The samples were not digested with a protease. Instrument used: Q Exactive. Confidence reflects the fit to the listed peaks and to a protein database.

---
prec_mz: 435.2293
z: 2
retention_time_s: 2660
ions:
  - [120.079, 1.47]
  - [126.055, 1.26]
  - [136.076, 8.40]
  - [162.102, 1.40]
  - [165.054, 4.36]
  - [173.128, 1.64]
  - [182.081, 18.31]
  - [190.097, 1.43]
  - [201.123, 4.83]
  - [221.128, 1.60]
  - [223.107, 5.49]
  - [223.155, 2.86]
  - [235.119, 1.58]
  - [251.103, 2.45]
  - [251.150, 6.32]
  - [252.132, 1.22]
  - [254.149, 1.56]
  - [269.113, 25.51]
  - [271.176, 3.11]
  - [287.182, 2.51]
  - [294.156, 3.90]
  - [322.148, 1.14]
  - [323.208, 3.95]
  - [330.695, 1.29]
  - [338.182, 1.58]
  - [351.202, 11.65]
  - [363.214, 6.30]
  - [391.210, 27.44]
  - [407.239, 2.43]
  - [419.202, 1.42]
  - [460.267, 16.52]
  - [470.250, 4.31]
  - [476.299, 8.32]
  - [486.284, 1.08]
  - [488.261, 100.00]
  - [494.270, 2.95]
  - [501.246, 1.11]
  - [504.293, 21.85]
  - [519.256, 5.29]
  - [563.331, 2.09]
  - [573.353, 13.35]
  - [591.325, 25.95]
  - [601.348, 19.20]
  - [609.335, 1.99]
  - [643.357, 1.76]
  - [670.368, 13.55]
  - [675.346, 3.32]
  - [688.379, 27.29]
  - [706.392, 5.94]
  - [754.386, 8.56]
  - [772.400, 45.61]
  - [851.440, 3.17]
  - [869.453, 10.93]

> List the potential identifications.
PPGVHISY
Estimated confidence: 99%

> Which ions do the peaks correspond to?
182.081	y1 +Y
269.113	y2 +S
519.256	y4 +HI
675.346	y6 +GV
772.400	y7 +P
252.132	b3 +PPG
351.202	b4 +V
488.261	b5 +H
601.348	b6 +I
688.379	b7 +S
251.103	y2-H2O
501.246	y4-H2O
754.386	y7-H2O
470.250	b5-H2O
670.368	b7-H2O
323.208	a4
460.267	a5
573.353	a6
869.453	p
173.128	internal IS-CO
201.123	internal IS
223.155	internal HI-CO
251.150	internal HI
254.149	internal PGV
294.156	internal GVH
338.182	internal HIS
391.210	internal PGVH
407.239	internal GVHI
504.293	internal PGVHI
591.325	internal PGVHIS
136.076	imm(Y)

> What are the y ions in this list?
y1, y2, y4, y6 and y7.